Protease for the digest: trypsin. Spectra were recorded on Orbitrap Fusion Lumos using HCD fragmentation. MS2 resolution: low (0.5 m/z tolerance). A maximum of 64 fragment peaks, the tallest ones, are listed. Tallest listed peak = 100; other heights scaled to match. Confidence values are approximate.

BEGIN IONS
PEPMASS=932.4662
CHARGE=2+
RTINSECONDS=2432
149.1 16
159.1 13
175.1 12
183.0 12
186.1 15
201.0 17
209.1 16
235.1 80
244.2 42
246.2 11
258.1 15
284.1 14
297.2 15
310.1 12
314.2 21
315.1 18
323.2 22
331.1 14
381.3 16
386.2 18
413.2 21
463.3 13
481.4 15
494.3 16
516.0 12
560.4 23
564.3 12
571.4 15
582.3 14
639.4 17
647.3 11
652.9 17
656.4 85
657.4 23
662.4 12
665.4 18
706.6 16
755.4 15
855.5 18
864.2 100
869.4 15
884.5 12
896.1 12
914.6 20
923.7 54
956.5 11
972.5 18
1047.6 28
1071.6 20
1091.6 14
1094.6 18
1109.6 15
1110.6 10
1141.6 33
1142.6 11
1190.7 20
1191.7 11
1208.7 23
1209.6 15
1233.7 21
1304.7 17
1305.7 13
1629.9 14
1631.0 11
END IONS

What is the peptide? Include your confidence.
HPPDALSVYEVPNNSPK
ID confidence: confident, 98%
Alternative assignments: none close

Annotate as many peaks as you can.
244.2 y2, 331.1 y3, 656.4 y6, 755.4 y7, 884.5 y8, 1047.6 y9, 1233.7 y11, 1629.9 y15, 864.2 y16++, 235.1 b2, 1109.6 b10, 1208.7 b11, 639.4 y6-NH3, 1091.6 b10-H2O, 1190.7 b11-H2O, 314.2 b3-H2O or y3-NH3, 923.7 parent-H2O++, 657.4 y6 13C, 1110.6 b10 13C, 1191.7 b11-H2O 13C, 1209.6 b11 13C, 1631.0 y15 13C

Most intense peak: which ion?
Peak m/z 864.2 -> y16++: the last 16 residues (PPDALSVYEVPNNSPK), charge 2+.

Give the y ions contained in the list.
y2, y3, y6, y7, y8, y9, y11, y15 and y16.

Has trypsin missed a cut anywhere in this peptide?
Zero missed sites.